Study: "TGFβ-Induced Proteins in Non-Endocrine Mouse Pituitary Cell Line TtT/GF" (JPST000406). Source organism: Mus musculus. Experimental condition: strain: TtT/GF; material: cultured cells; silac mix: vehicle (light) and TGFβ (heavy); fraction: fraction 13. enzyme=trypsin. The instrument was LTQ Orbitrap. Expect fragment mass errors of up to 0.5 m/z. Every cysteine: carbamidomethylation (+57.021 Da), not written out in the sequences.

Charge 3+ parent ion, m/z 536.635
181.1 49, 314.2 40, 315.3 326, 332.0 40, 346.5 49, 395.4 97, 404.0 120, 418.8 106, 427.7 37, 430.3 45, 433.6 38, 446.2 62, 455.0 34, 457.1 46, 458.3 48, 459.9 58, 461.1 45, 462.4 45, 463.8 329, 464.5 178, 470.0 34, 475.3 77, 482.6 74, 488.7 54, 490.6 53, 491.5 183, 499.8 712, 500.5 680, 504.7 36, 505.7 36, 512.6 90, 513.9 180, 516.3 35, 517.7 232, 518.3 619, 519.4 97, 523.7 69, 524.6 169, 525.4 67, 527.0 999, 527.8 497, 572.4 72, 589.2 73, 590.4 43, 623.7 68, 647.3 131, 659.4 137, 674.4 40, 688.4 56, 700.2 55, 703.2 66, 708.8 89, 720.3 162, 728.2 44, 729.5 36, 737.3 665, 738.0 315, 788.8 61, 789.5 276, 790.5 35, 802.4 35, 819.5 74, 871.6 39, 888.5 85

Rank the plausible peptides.
K(+6)GVAINMVTEEDK(+6)R(+6) - confident, 99%

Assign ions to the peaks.
181.1 is y1; 315.3 is y2; 395.4 is y6++; 430.3 is y3; 458.3 is b5-NH3; 475.3 is b5; 572.4 is b6-NH3; 647.3 is b12++; 659.4 is y11++; 688.4 is y5; 708.8 is y12++; 720.3 is b7; 737.3 is y13++; 789.5 is y6; 790.5 is y6 isotope; 819.5 is b8; 888.5 is y7

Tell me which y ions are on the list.
y1, y2, y3, y5, y6, y7, y11, y12 and y13.

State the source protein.
Eukaryotic initiation factor 4A-I (Eif4a1, P60843), residues 369 to 382.